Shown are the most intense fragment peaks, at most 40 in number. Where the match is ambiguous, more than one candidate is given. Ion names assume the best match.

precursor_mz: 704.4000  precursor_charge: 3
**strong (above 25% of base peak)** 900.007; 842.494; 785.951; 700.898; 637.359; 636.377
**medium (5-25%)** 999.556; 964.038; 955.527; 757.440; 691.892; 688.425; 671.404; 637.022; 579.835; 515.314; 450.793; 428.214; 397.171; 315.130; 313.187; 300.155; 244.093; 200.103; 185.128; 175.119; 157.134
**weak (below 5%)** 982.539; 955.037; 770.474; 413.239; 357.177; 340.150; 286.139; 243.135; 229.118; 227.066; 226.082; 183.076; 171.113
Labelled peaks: 175.12 = y1+ +R, 688.43 = y5+, 450.79 = y7++ +LV, 515.31 = y8++ +E, 579.84 = y9++ +E, 636.38 = y10++ +L, 700.90 = y11++ +E, 757.44 = y12++ +L, 785.95 = y13++ +G, 842.49 = y14++ +L, 900.01 = y15++ +D, 964.04 = y16++ +Q, 999.56 = y17++ +A, 185.13 = b2+ +IA, 313.19 = b3+ +Q, 428.21 = b4+ +D, 671.40 = y5-NH3+, 770.47 = y6-NH3+, 691.89 = y11-H2O++, 955.04 = y16-H2O++, 955.53 = y16-NH3++, 157.13 = a2+, 171.11 = int. LG, 200.10 = int. AQ, 229.12 = int. DL, 243.14 = int. LE, 244.09 = int. QD, 286.14 = int. DLG, 300.16 = int. GLE, 315.13 = int. AQD, 357.18 = int. QDL, 413.24 = int. LGLE
First choice: IAQDLGLELEELVPRLFR
Match confidence: 0.99
Elemental formula: C96H159N25O28 | Calculated monoisotopic mass: 2110.1786 Da | Precursor mass error: -0.2 ppm | Share of listed intensity explained: 88% | Stretches of unproven order: L12-V13, P14-F17

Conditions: The sample: run type: standard. Acquired with HCD fragmentation. The peptides are synthetic standards.